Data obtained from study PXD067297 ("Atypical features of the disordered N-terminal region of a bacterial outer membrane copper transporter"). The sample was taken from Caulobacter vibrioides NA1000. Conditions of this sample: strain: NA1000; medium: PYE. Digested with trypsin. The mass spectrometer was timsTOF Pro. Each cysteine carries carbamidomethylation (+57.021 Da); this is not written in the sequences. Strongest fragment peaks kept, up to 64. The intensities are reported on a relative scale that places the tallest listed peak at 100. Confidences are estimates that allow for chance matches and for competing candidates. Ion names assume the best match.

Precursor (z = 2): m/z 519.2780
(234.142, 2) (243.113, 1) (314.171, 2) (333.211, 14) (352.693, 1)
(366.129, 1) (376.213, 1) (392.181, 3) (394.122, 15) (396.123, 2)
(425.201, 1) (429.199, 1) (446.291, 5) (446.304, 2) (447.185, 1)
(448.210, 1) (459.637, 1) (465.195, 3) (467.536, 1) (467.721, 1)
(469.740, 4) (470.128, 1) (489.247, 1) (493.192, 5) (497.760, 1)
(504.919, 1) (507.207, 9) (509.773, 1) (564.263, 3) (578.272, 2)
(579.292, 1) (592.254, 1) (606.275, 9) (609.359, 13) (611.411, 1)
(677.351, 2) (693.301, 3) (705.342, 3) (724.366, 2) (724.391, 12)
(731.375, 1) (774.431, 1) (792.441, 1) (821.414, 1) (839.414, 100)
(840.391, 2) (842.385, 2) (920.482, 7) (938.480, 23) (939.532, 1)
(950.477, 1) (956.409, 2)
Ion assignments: 234.142 = y2 | 333.211 = y3 | 446.291 = y4 | 609.359 = y5 | 724.391 = y6 | 839.414 = y7 | 938.480 = y8 | 469.740 = y8^2 | 314.171 = b3 | 429.199 = b4 | 592.254 = b5 | 705.342 = b6 | 821.414 = y7-18 | 920.482 = y8-18 | 564.263 = a5 | 677.351 = a6 | 392.181 = internal DYI | 394.122 = internal DDY | 493.192 = internal VDDY | 507.207 = internal DDYI
Likeliest peptide: VVDDYIVSK
Certainty: 99%
Alternatives: none found
Mods: none
Theoretical neutral mass: 1036.5441 Da
Precursor error: -2.5 ppm
Matched intensity: 80%
Bond coverage: 7 of 8